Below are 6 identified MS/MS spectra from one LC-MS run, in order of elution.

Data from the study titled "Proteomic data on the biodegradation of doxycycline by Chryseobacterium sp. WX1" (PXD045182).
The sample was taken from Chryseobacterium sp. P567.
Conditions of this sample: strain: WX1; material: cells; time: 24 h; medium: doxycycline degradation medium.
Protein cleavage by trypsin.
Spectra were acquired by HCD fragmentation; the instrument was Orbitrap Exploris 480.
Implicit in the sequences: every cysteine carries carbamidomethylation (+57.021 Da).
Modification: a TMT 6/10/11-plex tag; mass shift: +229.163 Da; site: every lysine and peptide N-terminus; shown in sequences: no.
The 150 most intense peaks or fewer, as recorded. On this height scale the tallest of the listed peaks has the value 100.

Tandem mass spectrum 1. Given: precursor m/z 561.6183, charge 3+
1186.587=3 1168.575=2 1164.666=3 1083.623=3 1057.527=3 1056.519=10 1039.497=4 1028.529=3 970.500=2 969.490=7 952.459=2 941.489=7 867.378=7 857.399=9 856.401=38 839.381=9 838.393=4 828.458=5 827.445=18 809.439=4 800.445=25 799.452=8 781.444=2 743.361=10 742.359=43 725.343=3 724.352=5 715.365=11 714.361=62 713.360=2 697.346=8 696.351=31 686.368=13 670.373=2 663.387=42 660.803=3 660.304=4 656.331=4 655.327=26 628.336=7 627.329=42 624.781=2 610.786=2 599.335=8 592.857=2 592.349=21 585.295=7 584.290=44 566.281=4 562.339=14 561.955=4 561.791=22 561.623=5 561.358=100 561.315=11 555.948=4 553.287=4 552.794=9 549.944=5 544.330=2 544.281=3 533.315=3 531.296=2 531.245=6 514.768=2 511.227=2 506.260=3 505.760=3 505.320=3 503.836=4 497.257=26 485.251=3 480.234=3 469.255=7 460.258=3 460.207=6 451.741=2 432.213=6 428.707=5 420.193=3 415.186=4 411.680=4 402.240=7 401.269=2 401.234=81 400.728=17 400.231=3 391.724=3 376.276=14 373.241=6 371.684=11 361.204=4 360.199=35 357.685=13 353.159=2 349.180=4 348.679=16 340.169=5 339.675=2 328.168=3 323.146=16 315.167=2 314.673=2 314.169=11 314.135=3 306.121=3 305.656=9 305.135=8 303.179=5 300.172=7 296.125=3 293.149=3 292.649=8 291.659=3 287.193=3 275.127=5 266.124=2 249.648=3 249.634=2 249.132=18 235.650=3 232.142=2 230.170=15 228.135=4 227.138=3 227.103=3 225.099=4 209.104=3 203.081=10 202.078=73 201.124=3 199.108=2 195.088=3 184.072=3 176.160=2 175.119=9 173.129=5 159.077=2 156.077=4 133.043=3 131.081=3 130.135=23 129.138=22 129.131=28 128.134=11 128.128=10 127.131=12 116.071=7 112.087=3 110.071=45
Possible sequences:
- GNPESLNSASHGAGR - 99%
Modifications: only the fixed ones; Calculated monoisotopic mass: 1681.8335 Da
Peak assignments:
- y1, 175.119
- y2, 232.142
- y3, 303.179
- y4, 360.199
- y5, 497.257
- y5²⁺, 249.132
- y6, 584.290
- y6²⁺, 292.649
- y7, 655.327
- y7²⁺, 328.168
- y8, 742.359
- y8²⁺, 371.684
- y9, 856.401
- y9²⁺, 428.707
- y10, 969.490
- y10²⁺, 485.251
- y11, 1056.519
- b1, 287.193
- b2, 401.234
- b4, 627.329
- b5, 714.361
- b6, 827.445
- b7, 941.489
- b8, 1028.529
- b10, 1186.587
- y5-NH3, 480.234
- y6-H2O, 566.281
- y8-H2O, 724.352
- y9-H2O, 838.393
- y9-NH3, 839.381
- y9-NH3²⁺, 420.193
- y10-NH3, 952.459
- y11-NH3, 1039.497
- b5-H2O, 696.351
- b6-H2O, 809.439
- b10-H2O, 1168.575
- a2, 373.241
- a4, 599.335
- a5, 686.368
- a6, 799.452
- p-NH3³⁺, 555.948
- internal SA-CO, 131.081
- internal SA, 159.077
- internal SL-CO, 173.129
- internal HG, 195.088
- internal PE-CO, 199.108
- internal SL, 201.124
- internal SH, 225.099
- internal PE, 227.103
- internal LN, 228.135
- internal HGA, 266.124
- internal PES-H2O, 296.125
- internal PES, 314.135
- internal SLN, 315.167
- internal HGAG, 323.146
- internal ASHG, 353.159
- Imm-H, 110.071
- Imm-R-NH3, 112.087
- cleaved tag, 230.170
- tag reporter, 127.131
- tag reporter, 128.128
- tag reporter, 128.134
- tag reporter, 129.131
- tag reporter, 129.138
- tag reporter, 130.135
- y5²⁺+i, 249.634
- y6²⁺+i, 293.149
- y4+i, 361.204
- b2+i, 402.240
- y6+i, 585.295
- b4+i, 628.336
- y7+i, 656.331
- b5+i, 715.365
- y8+i, 743.361
- y9+i, 857.399
- y10+i, 970.500
- y11+i, 1057.527

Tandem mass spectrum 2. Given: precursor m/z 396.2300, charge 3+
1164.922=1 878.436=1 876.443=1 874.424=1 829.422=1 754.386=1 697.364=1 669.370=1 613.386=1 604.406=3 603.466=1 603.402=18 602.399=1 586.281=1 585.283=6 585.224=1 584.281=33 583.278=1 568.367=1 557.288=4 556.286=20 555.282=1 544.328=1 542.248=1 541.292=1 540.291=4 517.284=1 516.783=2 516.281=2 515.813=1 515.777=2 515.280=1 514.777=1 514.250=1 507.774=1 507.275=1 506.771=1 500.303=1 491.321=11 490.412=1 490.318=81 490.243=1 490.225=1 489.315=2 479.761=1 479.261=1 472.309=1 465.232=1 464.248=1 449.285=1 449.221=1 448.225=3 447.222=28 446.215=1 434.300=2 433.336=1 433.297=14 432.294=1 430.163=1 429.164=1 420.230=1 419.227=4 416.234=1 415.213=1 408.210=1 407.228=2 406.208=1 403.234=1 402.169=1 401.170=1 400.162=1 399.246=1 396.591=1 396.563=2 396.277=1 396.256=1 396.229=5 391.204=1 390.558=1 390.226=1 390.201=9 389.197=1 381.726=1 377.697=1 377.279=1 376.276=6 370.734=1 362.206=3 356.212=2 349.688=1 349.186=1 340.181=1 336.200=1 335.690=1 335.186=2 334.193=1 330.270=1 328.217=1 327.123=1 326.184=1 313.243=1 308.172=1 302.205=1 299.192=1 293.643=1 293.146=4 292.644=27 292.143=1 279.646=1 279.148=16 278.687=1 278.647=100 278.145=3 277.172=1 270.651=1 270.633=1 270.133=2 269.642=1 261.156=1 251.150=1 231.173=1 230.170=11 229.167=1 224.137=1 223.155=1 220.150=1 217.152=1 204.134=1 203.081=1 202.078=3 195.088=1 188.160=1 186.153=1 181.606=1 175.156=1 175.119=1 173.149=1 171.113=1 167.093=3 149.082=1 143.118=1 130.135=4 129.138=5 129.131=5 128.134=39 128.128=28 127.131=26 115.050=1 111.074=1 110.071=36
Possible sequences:
- CGHLGGK - 99%
Modifications: only the fixed ones; Calculated monoisotopic mass: 1185.6694 Da
Peak assignments:
- y1, 376.276
- y2, 433.297
- y2²⁺, 217.152
- y3, 490.318
- y4, 603.402
- y4²⁺, 302.205
- y5²⁺, 370.734
- y6²⁺, 399.246
- b1, 390.201
- b2, 447.222
- b3, 584.281
- b3²⁺, 292.644
- b4, 697.364
- b4²⁺, 349.186
- b5, 754.386
- b5²⁺, 377.697
- b6²⁺, 406.208
- y3-H2O, 472.309
- b4-H2O²⁺, 340.181
- a1, 362.206
- a2, 419.227
- a3, 556.286
- a4, 669.370
- p-H2O³⁺, 390.226
- p³⁺, 396.229
- internal GG, 115.050
- internal LG-CO, 143.118
- internal GH-CO, 167.093
- internal LG, 171.113
- internal GH, 195.088
- internal HL-CO, 223.155
- internal HL, 251.150
- internal GHL, 308.172
- Imm-H, 110.071
- cleaved tag, 230.170
- tag reporter, 127.131
- tag reporter, 128.128
- tag reporter, 128.134
- tag reporter, 129.131
- tag reporter, 129.138
- tag reporter, 130.135
- Imm-H+i, 111.074
- cleaved tag+i, 231.173
- b3²⁺+i, 293.146
- b4²⁺+i, 349.688
- y1+i, 377.279
- p-H2O³⁺+i, 390.558
- b1+i, 391.204
- p³⁺+i, 396.563
- a2+i, 420.230
- y2+i, 434.300
- b2+i, 448.225
- y3+i, 491.321
- a3+i, 557.288
- b3+i, 585.283
- y4+i, 604.406

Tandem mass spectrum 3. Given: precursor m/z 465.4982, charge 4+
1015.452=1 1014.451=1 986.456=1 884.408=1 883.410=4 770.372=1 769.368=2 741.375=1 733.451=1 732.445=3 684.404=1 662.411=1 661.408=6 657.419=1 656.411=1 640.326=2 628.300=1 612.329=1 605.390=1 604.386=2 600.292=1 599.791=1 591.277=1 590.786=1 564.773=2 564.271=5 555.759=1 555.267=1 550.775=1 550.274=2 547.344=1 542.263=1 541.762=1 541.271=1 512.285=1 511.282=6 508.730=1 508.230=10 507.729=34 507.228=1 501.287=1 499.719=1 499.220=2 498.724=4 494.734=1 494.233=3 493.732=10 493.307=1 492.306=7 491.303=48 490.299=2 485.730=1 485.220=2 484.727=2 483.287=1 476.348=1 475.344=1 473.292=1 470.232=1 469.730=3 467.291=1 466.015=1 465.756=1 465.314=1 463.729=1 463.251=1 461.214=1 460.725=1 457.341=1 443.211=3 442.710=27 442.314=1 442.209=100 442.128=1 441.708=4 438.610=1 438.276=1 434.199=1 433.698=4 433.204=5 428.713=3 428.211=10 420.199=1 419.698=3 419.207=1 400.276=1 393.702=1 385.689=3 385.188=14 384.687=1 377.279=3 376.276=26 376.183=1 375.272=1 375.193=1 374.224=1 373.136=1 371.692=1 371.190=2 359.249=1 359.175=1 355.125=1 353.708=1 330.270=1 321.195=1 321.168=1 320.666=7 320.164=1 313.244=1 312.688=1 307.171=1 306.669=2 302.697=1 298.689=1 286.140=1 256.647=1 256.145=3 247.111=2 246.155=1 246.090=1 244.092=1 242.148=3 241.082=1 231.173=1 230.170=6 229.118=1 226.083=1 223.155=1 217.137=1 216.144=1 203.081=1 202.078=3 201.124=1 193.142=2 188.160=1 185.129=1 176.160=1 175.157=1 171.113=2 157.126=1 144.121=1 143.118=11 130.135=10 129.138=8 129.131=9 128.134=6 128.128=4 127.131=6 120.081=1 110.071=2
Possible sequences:
- SGHEENMLAGIDK - 99%
Modifications: only the fixed ones; Calculated monoisotopic mass: 1857.9660 Da
Peak assignments:
- y1, 376.276
- y2, 491.303
- y2²⁺, 246.155
- y3, 604.386
- y3²⁺, 302.697
- y4, 661.408
- y5, 732.445
- b2, 374.224
- b3, 511.282
- b3²⁺, 256.145
- b4, 640.326
- b4²⁺, 320.666
- b5, 769.368
- b5²⁺, 385.188
- b6, 883.410
- b6²⁺, 442.209
- b7, 1014.451
- b7²⁺, 507.729
- b8²⁺, 564.271
- b9²⁺, 599.791
- b10²⁺, 628.300
- y1-NH3, 359.249
- y2-H2O, 473.292
- b5-H2O²⁺, 376.183
- b6-H2O²⁺, 433.204
- b6-NH3²⁺, 433.698
- b7-H2O²⁺, 498.724
- b8-H2O²⁺, 555.267
- b8-NH3²⁺, 555.759
- b9-H2O²⁺, 590.786
- b9-NH3²⁺, 591.277
- a3, 483.287
- a4, 612.329
- a5, 741.375
- a7, 986.456
- internal GI-CO, 143.118
- internal GI, 171.113
- internal LA, 185.129
- internal ID-CO, 201.124
- internal EN-H2O, 226.083
- internal ID, 229.118
- internal LAG, 242.148
- internal EN, 244.092
- internal NM, 246.090
- internal GID, 286.140
- internal EEN-H2O, 355.125
- internal NML, 359.175
- internal EEN, 373.136
- Imm-H, 110.071
- cleaved tag, 230.170
- tag reporter, 127.131
- tag reporter, 128.128
- tag reporter, 128.134
- tag reporter, 129.131
- tag reporter, 129.138
- tag reporter, 130.135
- internal GI-CO+i, 144.121
- cleaved tag+i, 231.173
- b3²⁺+i, 256.647
- b4²⁺+i, 321.168
- y1+i, 377.279
- b5²⁺+i, 385.689
- b6-NH3²⁺+i, 434.199
- b6²⁺+i, 442.710
- b6²⁺+2i, 443.211
- y2+i, 492.306
- y2+2i, 493.307
- b7²⁺+i, 508.230
- b7²⁺+2i, 508.730
- b3+i, 512.285
- b8²⁺+i, 564.773
- b9²⁺+i, 600.292
- y3+i, 605.390
- y4+i, 662.411
- y5+i, 733.451
- b5+i, 770.372
- b6+i, 884.408
- b7+i, 1015.452

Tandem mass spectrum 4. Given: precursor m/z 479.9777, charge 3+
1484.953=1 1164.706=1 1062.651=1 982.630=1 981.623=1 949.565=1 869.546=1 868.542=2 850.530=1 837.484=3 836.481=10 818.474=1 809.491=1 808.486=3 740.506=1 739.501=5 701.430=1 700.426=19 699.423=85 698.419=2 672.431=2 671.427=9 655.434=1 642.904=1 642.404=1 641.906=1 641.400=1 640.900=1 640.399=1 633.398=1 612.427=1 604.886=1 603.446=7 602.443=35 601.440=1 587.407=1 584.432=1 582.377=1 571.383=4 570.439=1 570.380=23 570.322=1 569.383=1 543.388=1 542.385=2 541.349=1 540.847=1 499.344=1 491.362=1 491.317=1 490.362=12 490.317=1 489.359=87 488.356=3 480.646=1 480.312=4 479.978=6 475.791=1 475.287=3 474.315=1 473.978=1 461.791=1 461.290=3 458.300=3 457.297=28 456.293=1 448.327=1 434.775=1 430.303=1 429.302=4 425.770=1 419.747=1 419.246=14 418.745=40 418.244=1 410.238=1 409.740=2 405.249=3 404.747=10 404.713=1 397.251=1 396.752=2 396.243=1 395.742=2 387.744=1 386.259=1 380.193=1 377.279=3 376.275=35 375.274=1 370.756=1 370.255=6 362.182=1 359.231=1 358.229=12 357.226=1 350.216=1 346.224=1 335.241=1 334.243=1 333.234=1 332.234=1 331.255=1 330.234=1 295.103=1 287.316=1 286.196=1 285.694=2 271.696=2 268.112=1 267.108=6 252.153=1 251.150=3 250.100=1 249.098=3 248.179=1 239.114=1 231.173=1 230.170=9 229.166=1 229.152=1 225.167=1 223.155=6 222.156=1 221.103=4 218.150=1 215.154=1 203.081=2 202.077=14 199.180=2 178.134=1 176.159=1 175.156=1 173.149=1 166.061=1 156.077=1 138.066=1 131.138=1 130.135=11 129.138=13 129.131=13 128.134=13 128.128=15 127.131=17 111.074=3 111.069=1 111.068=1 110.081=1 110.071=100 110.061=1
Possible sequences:
- QVIEHIIK - 99%
Modifications: only the fixed ones; Calculated monoisotopic mass: 1436.9121 Da
Peak assignments:
- y1, 376.275
- y2, 489.359
- y3, 602.443
- y4, 739.501
- y4²⁺, 370.255
- y5, 868.542
- y5²⁺, 434.775
- y6, 981.623
- y7²⁺, 540.847
- b1, 358.229
- b2, 457.297
- b3, 570.380
- b4, 699.423
- b5, 836.481
- b5²⁺, 418.745
- b6, 949.565
- b6²⁺, 475.287
- b7, 1062.651
- y3-H2O, 584.432
- y5-H2O, 850.530
- y5-H2O²⁺, 425.770
- b5-H2O, 818.474
- b5-H2O²⁺, 409.740
- a1, 330.234
- a2, 429.302
- a3, 542.385
- a4, 671.427
- a5, 808.486
- p-H2O³⁺, 473.978
- p³⁺, 479.978
- internal HI-CO, 223.155
- internal EH-CO, 239.114
- internal EH-H2O, 249.098
- internal HI, 251.150
- internal EH, 267.108
- internal IEH-H2O, 362.182
- internal IEH, 380.193
- Imm-H, 110.071
- cleaved tag, 230.170
- tag reporter, 127.131
- tag reporter, 128.128
- tag reporter, 128.134
- tag reporter, 129.131
- tag reporter, 129.138
- tag reporter, 130.135
- tag reporter, 131.138
- cleaved tag+i, 231.173
- internal EH-H2O+i, 250.100
- internal HI+i, 252.153
- internal EH+i, 268.112
- b1+i, 359.231
- y4²⁺+i, 370.756
- y1+i, 377.279
- b5-H2O²⁺+i, 410.238
- b5²⁺+i, 419.246
- b5²⁺+2i, 419.747
- a2+i, 430.303
- b2+i, 458.300
- p-H2O³⁺+i, 474.315
- b6²⁺+i, 475.791
- p³⁺+i, 480.312
- p³⁺+2i, 480.646
- y2+i, 490.362
- y2+2i, 491.362
- y7²⁺+i, 541.349
- a3+i, 543.388
- b3+i, 571.383
- y3+i, 603.446
- a4+i, 672.431
- b4+i, 700.426
- b4+2i, 701.430
- y4+i, 740.506
- a5+i, 809.491
- b5+i, 837.484
- y5+i, 869.546
- y6+i, 982.630

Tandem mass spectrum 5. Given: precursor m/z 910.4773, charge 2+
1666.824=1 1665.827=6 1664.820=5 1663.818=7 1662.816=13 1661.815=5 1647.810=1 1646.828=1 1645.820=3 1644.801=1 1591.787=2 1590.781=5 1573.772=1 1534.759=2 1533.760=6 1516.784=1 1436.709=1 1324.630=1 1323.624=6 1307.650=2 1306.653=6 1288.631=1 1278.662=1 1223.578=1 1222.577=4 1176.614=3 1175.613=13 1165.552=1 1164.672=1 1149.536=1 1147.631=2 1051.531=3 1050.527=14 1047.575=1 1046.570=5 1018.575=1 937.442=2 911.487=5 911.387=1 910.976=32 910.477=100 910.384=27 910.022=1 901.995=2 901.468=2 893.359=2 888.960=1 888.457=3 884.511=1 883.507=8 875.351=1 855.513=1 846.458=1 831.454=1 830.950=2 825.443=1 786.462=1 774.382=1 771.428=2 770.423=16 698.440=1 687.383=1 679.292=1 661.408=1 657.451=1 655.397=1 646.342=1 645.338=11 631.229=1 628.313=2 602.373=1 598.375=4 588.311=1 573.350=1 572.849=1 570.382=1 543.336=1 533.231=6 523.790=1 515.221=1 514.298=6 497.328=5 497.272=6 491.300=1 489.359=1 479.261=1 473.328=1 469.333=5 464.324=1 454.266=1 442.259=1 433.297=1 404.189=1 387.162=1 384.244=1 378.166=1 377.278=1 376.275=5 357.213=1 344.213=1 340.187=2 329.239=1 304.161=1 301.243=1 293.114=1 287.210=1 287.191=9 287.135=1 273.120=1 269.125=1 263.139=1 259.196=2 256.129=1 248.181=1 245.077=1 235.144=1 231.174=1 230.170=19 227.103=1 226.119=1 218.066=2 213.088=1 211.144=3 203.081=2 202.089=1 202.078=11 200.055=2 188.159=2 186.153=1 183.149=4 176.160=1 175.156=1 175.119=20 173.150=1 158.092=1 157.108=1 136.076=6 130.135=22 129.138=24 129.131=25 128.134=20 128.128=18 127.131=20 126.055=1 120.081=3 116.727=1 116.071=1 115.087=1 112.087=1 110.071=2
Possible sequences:
- GPITGDLYEMPLER - 99%
Modifications: only the fixed ones; Calculated monoisotopic mass: 1818.9389 Da
Peak assignments:
- y1, 175.119
- y2, 304.161
- y4, 514.298
- y5, 645.338
- y6, 774.382
- y7, 937.442
- y8, 1050.527
- y9, 1165.552
- y10, 1222.577
- y11, 1323.624
- y12, 1436.709
- y13, 1533.760
- b1, 287.191
- b2, 384.244
- b3, 497.328
- b4, 598.375
- b5, 655.397
- b6, 770.423
- b7, 883.507
- b8, 1046.570
- b9, 1175.613
- b10, 1306.653
- b12, 1516.784
- b13, 1645.820
- y1-H2O, 157.108
- y1-NH3, 158.092
- y2-NH3, 287.135
- y4-NH3, 497.272
- y5-NH3, 628.313
- a1, 259.196
- a3, 469.333
- a4, 570.382
- a7, 855.513
- a8, 1018.575
- a10, 1278.662
- p-H2O²⁺, 901.468
- p²⁺, 910.477
- internal PI-CO, 183.149
- internal PI, 211.144
- internal YE, 293.114
- internal PLE, 340.187
- Imm-R-NH3, 112.087
- Imm-Y, 136.076
- cleaved tag, 230.170
- tag reporter, 127.131
- tag reporter, 128.128
- tag reporter, 128.134
- tag reporter, 129.131
- tag reporter, 129.138
- tag reporter, 130.135
- cleaved tag+i, 231.174
- y5+i, 646.342
- b6+i, 771.428
- b7+i, 884.511
- p²⁺+i, 910.976
- b8+i, 1047.575
- y8+i, 1051.531
- b9+i, 1176.614
- y10+i, 1223.578
- b10+i, 1307.650
- y11+i, 1324.630
- y13+i, 1534.759
- b13+i, 1646.828

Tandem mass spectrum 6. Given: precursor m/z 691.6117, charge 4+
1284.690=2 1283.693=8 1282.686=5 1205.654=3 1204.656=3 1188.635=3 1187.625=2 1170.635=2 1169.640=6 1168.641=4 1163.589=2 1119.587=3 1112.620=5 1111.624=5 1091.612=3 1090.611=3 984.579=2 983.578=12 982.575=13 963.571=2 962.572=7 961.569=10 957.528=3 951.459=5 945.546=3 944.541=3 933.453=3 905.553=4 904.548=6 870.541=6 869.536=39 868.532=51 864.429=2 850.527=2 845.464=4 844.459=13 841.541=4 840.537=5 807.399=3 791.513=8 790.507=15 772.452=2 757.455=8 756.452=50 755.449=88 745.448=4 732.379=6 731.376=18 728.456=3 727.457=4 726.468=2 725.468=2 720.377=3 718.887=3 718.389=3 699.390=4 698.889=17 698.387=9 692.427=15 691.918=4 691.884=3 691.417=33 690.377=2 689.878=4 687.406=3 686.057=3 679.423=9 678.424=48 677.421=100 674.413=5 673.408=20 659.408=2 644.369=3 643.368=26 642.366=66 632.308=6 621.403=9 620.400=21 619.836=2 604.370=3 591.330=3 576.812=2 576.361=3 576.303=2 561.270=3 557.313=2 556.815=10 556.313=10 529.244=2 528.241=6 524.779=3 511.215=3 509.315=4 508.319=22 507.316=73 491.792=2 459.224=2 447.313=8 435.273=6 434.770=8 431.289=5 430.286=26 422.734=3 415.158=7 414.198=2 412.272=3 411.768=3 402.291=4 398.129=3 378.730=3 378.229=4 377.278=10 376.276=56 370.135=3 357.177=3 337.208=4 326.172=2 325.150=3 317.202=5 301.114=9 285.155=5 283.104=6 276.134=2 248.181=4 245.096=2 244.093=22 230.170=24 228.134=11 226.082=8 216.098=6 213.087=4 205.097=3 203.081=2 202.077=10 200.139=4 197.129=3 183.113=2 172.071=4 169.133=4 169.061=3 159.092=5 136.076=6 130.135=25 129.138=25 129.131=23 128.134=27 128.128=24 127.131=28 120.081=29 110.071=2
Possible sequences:
- ESDAVLFGAIGDPVFDNNPEAK - 90%
Modifications: only the fixed ones; Calculated monoisotopic mass: 2762.4169 Da; From protein: 3-isopropylmalate dehydrogenase (leuB, A0A411DMT0)
Peak assignments:
- y1, 376.276
- y2, 447.313
- y4, 673.408
- y4²⁺, 337.208
- y8, 1163.589
- b3, 561.270
- b4, 632.308
- b5, 731.376
- b6, 844.459
- b9, 1119.587
- y2-NH3, 430.286
- Imm-F, 120.081
- cleaved tag, 230.170
- tag reporter, 127.131
- tag reporter, 128.128
- tag reporter, 128.134
- tag reporter, 129.131
- tag reporter, 129.138
- tag reporter, 130.135
- y1+i, 377.278
- y2-NH3+i, 431.289
- y4+i, 674.413
- b5+i, 732.379
- b6+i, 845.464